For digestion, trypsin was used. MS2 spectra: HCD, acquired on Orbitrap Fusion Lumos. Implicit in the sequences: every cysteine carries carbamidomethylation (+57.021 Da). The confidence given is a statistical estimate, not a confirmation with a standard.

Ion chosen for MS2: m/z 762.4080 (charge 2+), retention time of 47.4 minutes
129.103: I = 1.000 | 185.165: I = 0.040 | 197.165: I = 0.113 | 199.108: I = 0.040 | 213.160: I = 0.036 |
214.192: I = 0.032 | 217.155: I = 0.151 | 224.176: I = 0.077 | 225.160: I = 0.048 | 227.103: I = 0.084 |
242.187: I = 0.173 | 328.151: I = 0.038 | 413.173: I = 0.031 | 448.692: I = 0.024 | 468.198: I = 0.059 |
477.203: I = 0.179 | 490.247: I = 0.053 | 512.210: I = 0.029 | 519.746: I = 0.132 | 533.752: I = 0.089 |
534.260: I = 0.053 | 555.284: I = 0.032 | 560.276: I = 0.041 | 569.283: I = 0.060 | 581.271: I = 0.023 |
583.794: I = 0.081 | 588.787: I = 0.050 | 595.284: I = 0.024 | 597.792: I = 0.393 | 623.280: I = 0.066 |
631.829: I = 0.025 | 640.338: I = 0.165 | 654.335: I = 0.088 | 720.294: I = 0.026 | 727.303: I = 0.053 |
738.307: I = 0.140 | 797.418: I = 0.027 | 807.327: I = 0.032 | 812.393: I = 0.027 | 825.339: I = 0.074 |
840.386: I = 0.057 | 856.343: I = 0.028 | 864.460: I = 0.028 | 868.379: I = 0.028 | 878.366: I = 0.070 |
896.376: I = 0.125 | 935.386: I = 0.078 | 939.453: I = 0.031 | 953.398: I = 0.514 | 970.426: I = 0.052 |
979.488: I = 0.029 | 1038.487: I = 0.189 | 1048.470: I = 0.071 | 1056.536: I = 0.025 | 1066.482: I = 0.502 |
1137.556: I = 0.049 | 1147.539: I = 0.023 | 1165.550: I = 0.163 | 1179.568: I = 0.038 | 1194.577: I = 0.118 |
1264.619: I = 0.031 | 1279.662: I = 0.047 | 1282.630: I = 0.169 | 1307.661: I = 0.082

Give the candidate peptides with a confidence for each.
KLPETGTHDSAGLVV (firm, 99%)

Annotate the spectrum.
214.192 is a2 | 217.155 is y2 | 224.176 is b2-H2O | 225.160 is b2-NH3 | 242.187 is b2 | 328.151 is int. PET | 490.247 is b9 2+ | 560.276 is b11-H2O 2+ | 569.283 is b11 2+ | 588.787 is b12-H2O 2+ | 597.792 is b12 2+ | 623.280 is int. PETGTH | 654.335 is b13 2+ | 797.418 is y8 | 864.460 is b8 | 979.488 is b9 | 1056.536 is y11 | 1137.556 is b11 | 1194.577 is b12 | 1264.619 is y13-H2O | 1279.662 is a13 | 1282.630 is y13 | 1307.661 is b13